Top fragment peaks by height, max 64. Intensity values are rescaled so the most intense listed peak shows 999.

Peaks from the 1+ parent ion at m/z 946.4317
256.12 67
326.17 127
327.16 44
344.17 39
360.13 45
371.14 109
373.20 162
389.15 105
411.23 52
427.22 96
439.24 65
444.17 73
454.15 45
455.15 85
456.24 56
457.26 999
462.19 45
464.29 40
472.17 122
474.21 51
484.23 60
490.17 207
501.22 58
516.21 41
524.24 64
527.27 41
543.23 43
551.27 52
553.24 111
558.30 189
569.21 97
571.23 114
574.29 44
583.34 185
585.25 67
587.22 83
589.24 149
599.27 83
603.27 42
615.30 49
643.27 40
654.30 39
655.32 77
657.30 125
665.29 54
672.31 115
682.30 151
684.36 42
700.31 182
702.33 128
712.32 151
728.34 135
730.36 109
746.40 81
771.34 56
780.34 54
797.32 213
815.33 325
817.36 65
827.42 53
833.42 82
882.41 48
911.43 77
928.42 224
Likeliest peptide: SEGDTPLDI
Confidence in the match: 99%
Modified residues: none
Calculated monoisotopic mass: 945.4291 Da
Matched intensity: 49%
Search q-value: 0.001
Source protein: Protein phosphatase 1 regulatory subunit 12A (PPP1R12A, O14974)
Location: 137-145
Organism: Homo sapiens
Observed mass: 945.424 Da
Residues the ladder does not order: S1-E2, G3-D4
Peak identities:
457.26,y4
558.30,y5
730.36,y7
490.17,b5
587.22,b6
700.31,b7
815.33,b8
655.32,y6-18
472.17,b5-18
569.21,b6-18
682.30,b7-18
797.32,b8-18
672.31,a7
928.42,precursor-18
326.17,internal-PLD
427.22,internal-DTPL

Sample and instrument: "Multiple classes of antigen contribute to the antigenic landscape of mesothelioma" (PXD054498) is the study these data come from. The specimen is from Homo sapiens. The study maps the HLA class I immunopeptidome of mesothelioma to find candidate vaccine antigens such as cancer-testis antigens, endogenous retrovirus peptides and modified peptides. This deposit holds four pleural effusion cell samples, one per patient with epithelioid mesothelioma, each analysed once; there is no control group. The experiment did not involve protease digestion of the sample. What were the spectra measured on? Bruker Daltonics timsTOF series.